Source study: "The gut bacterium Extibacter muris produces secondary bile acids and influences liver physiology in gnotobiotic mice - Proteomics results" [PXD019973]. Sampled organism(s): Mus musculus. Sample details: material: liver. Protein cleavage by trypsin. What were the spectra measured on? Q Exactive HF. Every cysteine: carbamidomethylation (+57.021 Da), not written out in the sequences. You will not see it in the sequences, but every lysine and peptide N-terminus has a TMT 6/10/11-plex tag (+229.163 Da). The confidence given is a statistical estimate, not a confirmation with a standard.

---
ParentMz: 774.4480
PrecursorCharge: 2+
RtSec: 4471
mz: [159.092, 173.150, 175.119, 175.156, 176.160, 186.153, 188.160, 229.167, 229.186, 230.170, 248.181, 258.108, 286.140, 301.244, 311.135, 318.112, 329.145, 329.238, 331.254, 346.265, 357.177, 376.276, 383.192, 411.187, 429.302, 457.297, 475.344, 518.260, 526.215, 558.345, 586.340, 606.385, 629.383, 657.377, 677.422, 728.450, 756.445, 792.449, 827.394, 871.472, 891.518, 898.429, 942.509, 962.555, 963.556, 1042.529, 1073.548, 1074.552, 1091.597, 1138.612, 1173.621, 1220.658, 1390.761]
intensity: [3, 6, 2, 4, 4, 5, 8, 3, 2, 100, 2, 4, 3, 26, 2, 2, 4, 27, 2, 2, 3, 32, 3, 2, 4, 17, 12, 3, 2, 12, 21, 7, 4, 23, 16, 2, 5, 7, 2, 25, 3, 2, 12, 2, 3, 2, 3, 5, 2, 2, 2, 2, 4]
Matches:
1) VQEAVDAMVK (prob. 99%)
Formula: C62[13C]8H120N14[15N]2O20S
Monoisotopic mass: 1546.8795 Da
Intensity explained: 84%
Cleavages seen: 9 of 9
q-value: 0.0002
Protein match: Protein FAM136A (Fam136a, Q9CR98)
Location: 9-18
Protein's organism: Mus musculus
Peak assignments: 376.276 y1 +K | 475.344 y2 +V | 606.385 y3 +M | 677.422 y4 +A | 792.449 y5 +D | 891.518 y6 +V | 962.555 y7 +A | 1091.597 y8 +E | 329.238 b1 +V | 457.297 b2 +Q | 586.340 b3 +E | 657.377 b4 +A | 756.445 b5 +V | 871.472 b6 +D | 942.509 b7 +A | 1073.548 b8 +M | 301.244 a1 | 429.302 a2 | 558.345 a3 | 629.383 a4 | 728.450 a5 | 258.108 int(QE) | 286.140 int(AVD) | 311.135 int(QEA-H2O) | 318.112 int(DAM) | 329.145 int(QEA) | 357.177 int(AVDA) | 230.170 whole tag | 963.556 y7 isotope